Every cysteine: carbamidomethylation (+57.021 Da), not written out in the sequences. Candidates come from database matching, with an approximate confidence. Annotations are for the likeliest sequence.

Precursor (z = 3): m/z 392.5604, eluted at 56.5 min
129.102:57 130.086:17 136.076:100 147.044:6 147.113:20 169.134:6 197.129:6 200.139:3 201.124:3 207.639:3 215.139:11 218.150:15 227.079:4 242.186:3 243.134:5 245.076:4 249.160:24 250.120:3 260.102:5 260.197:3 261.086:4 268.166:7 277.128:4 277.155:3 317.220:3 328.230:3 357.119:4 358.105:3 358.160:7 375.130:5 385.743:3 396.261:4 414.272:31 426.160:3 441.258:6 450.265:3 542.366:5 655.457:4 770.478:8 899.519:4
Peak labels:
ion	m/z
y1	147.113
y2	218.150
y3	317.220
y4	414.272
y4++	207.639
y5	542.366
y6	655.457
y6++	328.230
y7	770.478
y7++	385.743
y8	899.519
y8++	450.265
b2	277.155
y1-H2O	129.102
y1-NH3	130.086
y2-H2O	200.139
y2-NH3	201.124
y4-H2O	396.261
y8-H2O++	441.258
a2	249.160
internal-PV-CO	169.134
internal-PV	197.129
internal-LE-CO	215.139
internal-LK	242.186
internal-LE	243.134
internal-ED	245.076
internal-PVA	268.166
internal-LED	358.160
imm(Y)	136.076
Candidate: YLEDLKPVAK [high]
Modified residues: none
Molecular formula: C55H90N12O16
Calculated mass: 1174.6598 Da
Explained intensity: 89%
Cleavages seen: 8 of 9
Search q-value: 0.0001
Source protein: Protein disulfide-isomerase (PDI, Q9GPH2)
Location: 269-278
Protein's organism: Bombyx mori
Measured neutral mass: 1174.659 Da
Order not shown by the fragments: Y1-L2

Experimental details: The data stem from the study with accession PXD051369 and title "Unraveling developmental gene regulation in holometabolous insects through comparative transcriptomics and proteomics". Species sampled: Bombyx mori. Conditions of this sample: material: whole animal; time: egg, freshly laid (white); stage: egg. Enzyme used for proteolysis: trypsin. Spectra from Orbitrap Exploris 480, fragmentation method HCD.